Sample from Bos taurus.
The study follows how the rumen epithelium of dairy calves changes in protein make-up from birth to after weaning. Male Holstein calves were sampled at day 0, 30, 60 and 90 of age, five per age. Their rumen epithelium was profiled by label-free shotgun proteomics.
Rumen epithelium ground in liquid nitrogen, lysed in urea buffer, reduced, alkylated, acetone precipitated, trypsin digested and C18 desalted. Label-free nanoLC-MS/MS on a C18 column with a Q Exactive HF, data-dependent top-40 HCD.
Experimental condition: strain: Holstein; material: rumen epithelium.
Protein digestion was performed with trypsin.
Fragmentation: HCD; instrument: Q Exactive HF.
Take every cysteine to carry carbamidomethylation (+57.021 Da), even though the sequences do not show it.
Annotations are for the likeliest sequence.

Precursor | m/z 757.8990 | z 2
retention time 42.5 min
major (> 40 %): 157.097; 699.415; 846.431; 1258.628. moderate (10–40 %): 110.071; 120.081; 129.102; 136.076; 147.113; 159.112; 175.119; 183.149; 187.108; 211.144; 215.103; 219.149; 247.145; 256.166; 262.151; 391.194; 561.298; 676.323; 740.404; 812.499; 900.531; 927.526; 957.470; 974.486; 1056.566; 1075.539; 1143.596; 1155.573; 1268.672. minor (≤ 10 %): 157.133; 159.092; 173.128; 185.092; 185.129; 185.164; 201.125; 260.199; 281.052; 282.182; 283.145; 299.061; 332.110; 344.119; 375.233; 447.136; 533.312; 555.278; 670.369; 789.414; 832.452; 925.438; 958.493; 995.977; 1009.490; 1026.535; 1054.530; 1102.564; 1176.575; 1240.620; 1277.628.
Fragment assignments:
mz,ion
110.071,immonium H
120.081,immonium F
129.102,y1-H2O
147.113,y1
219.149,a2
247.145,b2
260.199,y2
533.312,y4
670.369,y5
1026.535,y8
1155.573,y9
1268.672,y10
Peptide: FVIEENLHCIIK
Estimated probability: 90%
Not ruled out: none close
Formula: C69H111N17O19S; Calculated mass: 1513.7963 Da; Error: -8.5 ppm; Bonds covered: 7 of 11; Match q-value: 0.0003; Observed mass: 1513.783 Da